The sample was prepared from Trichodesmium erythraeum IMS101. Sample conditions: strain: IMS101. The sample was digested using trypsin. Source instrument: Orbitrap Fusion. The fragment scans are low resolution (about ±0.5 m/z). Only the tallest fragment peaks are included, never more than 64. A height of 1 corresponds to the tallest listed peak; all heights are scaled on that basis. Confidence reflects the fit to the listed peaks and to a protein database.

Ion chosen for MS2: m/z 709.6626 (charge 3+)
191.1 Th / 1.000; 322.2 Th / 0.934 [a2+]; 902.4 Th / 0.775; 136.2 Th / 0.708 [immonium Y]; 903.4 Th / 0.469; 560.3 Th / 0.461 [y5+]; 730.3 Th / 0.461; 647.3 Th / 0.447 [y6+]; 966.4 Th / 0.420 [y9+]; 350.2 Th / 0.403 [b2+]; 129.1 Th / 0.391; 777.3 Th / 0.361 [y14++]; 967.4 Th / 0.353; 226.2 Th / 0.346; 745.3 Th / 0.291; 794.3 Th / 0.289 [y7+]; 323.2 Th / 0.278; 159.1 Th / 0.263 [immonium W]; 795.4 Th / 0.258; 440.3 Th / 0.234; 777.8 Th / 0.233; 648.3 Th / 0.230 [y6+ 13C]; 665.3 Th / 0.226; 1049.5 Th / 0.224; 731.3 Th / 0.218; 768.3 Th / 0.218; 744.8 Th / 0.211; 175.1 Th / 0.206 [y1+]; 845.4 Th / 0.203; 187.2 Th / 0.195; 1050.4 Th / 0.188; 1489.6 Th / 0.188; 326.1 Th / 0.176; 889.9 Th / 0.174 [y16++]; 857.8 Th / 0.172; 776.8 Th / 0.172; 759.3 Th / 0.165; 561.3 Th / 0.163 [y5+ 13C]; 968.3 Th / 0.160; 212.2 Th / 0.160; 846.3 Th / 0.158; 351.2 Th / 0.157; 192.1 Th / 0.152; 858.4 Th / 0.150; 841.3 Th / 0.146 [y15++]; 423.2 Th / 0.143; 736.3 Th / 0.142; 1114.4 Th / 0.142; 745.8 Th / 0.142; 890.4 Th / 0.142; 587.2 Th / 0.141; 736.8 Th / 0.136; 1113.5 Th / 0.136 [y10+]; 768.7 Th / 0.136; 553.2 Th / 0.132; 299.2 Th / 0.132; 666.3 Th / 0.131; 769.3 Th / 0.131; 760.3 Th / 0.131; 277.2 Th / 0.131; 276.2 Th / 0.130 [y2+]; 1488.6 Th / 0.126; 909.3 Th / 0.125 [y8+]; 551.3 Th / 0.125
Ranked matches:
1. YWPKPNNNFGDM[+15.9949]SGNLTR (confidence 99%)
Chemical formula: C93H135N27O29S
Monoisotopic mass: 2125.9640 Da
Explained intensity: 34%
Bond coverage: 11 of 17
Protein: 4-hydroxybenzoate brominase (decarboxylating) (Tery_3826, Q10Y04)
Neutral mass: 2125.966 Da